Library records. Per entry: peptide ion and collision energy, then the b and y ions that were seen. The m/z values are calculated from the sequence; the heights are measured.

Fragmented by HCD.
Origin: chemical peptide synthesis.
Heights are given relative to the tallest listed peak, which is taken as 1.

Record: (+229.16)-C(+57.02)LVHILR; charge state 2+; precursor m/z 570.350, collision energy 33
175.119/1.000 = y1
288.203/0.050 = y2
370.210/0.610 = b4^2+
390.201/0.140 = b1
401.287/0.030 = y3
426.752/0.230 = b5^2+
483.294/0.100 = b6^2+
503.285/0.110 = b2
538.346/0.100 = y4
602.353/0.290 = b3
637.414/0.070 = y5
739.412/0.280 = b4
750.498/0.090 = y6
852.496/0.130 = b5
965.580/0.130 = b6

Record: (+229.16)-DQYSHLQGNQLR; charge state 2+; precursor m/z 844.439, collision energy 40
175.119/0.530 = y1
288.203/0.100 = y2
345.197/1.000 = b1
416.262/0.060 = y3
473.256/0.650 = b2
487.251/0.110 = b6^2+
530.305/0.060 = y4
551.280/0.130 = b7^2+
579.791/0.040 = b8^2+
587.326/0.220 = y5
636.319/0.460 = b3
636.812/0.110 = b9^2+
700.841/0.060 = b10^2+
715.385/0.250 = y6
723.351/0.690 = b4
828.469/0.230 = y7
860.410/0.380 = b5
965.528/0.140 = y8
973.494/0.110 = b6
1052.560/0.170 = y9
1101.553/0.050 = b7
1215.623/0.070 = y10
1343.682/0.110 = y11

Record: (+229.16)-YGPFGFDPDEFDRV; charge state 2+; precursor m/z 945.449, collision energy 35
274.187/0.260 = y2
389.214/0.010 = y3
393.234/0.260 = b1
450.255/0.160 = b2
536.283/0.080 = y4
547.308/0.020 = b3
665.325/0.330 = y5
694.376/0.060 = b4
751.398/0.070 = b5
780.352/0.020 = y6
877.405/1.000 = y7
886.910/0.020 = b13^2+
898.466/0.070 = b6
992.432/0.020 = y8
1013.493/0.650 = b7
1196.522/0.030 = y10
1225.573/0.080 = b9
1354.615/0.020 = b10
1440.643/0.030 = y12
1497.664/0.050 = y13
1616.711/0.010 = b12

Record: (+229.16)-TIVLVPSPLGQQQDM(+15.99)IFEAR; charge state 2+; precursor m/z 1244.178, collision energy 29
175.119/0.040 = y1
246.156/0.050 = y2
331.218/0.090 = b1
375.199/0.010 = y3
444.302/0.150 = b2
522.267/0.020 = y4
543.370/0.280 = b3
656.454/0.610 = b4
755.523/1.000 = b5
774.877/0.020 = y13^2+
782.387/0.060 = y6
852.576/0.020 = b6
866.920/0.060 = y15^2+
939.608/0.050 = b7
1149.745/0.010 = b9
1338.611/0.020 = y11
1548.748/0.030 = y13
1635.780/0.020 = y14
1705.969/0.030 = b14
1732.832/0.490 = y15
1831.901/0.060 = y16
1944.985/0.040 = y17

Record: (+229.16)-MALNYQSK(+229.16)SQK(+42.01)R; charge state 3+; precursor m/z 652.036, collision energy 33
175.119/1.000 = y1
345.224/0.130 = y2
361.211/0.570 = b1
432.248/0.410 = b2
459.290/0.070 = y5^2+
473.283/0.100 = y3
502.806/0.190 = y6^2+
545.332/0.660 = b3
560.315/0.240 = y4
566.835/0.130 = y7^2+
648.367/0.260 = y8^2+
659.375/0.830 = b4
697.897/0.510 = b8^2+
705.389/0.220 = y9^2+
741.413/0.300 = b9^2+
761.931/0.280 = y10^2+
797.449/0.820 = y11^2+
805.442/0.360 = b10^2+
822.438/0.180 = b5
890.495/0.600 = b11^2+
950.497/0.070 = b6
1004.605/0.100 = y6

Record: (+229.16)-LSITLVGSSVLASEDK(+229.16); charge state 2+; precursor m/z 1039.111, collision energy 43
343.254/0.580 = b1
376.276/0.830 = y1
430.286/1.000 = b2
491.303/0.230 = y2
543.370/0.450 = b3
620.345/0.100 = y3
644.418/0.840 = b4
707.377/0.250 = y4
757.502/0.430 = b5
778.414/0.200 = y5
856.570/0.200 = b6
891.498/0.130 = y6
913.592/0.090 = b7
990.567/0.050 = y7
1000.624/0.070 = b8
1077.599/0.040 = y8
1087.656/0.050 = b9
1164.631/0.040 = y9
1186.724/0.020 = b10
1221.652/0.110 = y10
1320.721/0.050 = y11
1433.805/0.020 = y12

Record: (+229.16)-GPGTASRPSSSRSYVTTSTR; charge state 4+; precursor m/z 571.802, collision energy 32
175.119/0.300 = y1
287.192/0.050 = b1
428.746/0.500 = b7^2+
441.266/0.070 = b3
457.583/0.360 = b12^3+
464.246/0.100 = y4
476.907/0.110 = y13^3+
486.593/0.060 = b13^3+
542.314/0.190 = b4
564.304/0.350 = b10^2+
565.294/0.580 = y5
573.971/0.080 = b15^3+
607.653/0.090 = b16^3+
613.351/0.140 = b5
641.336/0.150 = b17^3+
664.362/0.260 = y6
666.331/0.110 = y12^2+
666.672/0.070 = y19^3+
670.346/0.150 = b18^3+
704.029/0.300 = b19^3+
714.857/1.000 = y13^2+
914.458/0.140 = y8

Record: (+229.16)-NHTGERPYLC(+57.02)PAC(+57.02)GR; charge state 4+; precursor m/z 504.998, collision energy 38
175.119/0.100 = y1
232.140/0.080 = y2
241.140/0.160 = b2^2+
280.634/0.220 = y5^2+
291.664/0.070 = b3^2+
308.833/0.010 = b6^3+
341.184/0.010 = b7^3+
344.213/0.300 = b1
360.649/0.020 = y6^2+
392.171/0.350 = y3
395.539/0.070 = b8^3+
433.233/0.060 = b9^3+
462.746/0.090 = b6^2+
463.208/0.330 = y4
481.272/0.150 = b2
486.577/0.010 = b10^3+
511.272/0.030 = b7^2+
560.261/1.000 = y5
582.320/0.010 = b3
592.804/0.400 = b8^2+
625.300/0.020 = y10^2+
649.346/0.280 = b9^2+
689.821/0.020 = y11^2+
718.332/0.190 = y12^2+
720.292/0.080 = y6
729.362/0.080 = b10^2+
768.384/0.020 = b5
768.856/0.080 = y13^2+
833.376/0.010 = y7
1093.492/0.030 = y9

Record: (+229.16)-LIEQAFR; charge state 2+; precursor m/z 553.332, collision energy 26
175.119/1.000 = y1
322.187/0.060 = y2
343.254/0.550 = b1
456.338/0.260 = b2
521.283/0.570 = y4
585.381/0.790 = b3
650.326/0.210 = y5
713.440/0.380 = b4
763.410/0.510 = y6
784.477/0.800 = b5
931.545/0.510 = b6

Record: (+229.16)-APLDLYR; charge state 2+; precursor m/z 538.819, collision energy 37
175.119/0.450 = y1
301.207/0.420 = b1
338.182/0.040 = y2
388.719/0.020 = y6^2+
398.260/0.030 = b2
451.266/0.710 = y3
511.344/0.070 = b3
566.293/0.040 = y4
626.371/1.000 = b4
679.377/0.030 = y5
739.455/0.280 = b5
776.430/0.400 = y6
902.518/0.090 = b6

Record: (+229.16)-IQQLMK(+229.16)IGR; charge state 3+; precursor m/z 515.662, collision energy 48
175.119/0.910 = y1
232.140/0.300 = y2
343.254/1.000 = b1
345.224/0.250 = y3
351.745/0.040 = y4^2+
417.265/0.060 = y5^2+
471.313/0.980 = b2
473.807/0.070 = y6^2+
537.836/0.040 = y7^2+
599.371/0.760 = b3
600.881/0.160 = b6^2+
601.866/0.170 = y8^2+
702.482/0.050 = y4
712.456/0.310 = b4
833.523/0.110 = y5
843.496/0.120 = b5
946.607/0.080 = y6
1074.666/0.090 = y7
1202.724/0.040 = y8

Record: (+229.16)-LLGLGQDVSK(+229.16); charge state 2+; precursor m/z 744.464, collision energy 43
343.254/1.000 = b1
376.276/0.310 = y1
456.338/0.470 = b2
463.308/0.450 = y2
513.360/0.540 = b3
562.376/0.390 = y3
626.444/0.160 = b4
677.403/0.130 = y4
683.465/0.090 = b5
805.462/0.050 = y5
811.524/0.060 = b6
862.483/0.200 = y6
926.551/0.280 = b7
975.567/0.050 = y7
1025.619/0.040 = b8
1032.589/0.140 = y8
1112.651/0.020 = b9
1145.673/0.090 = y9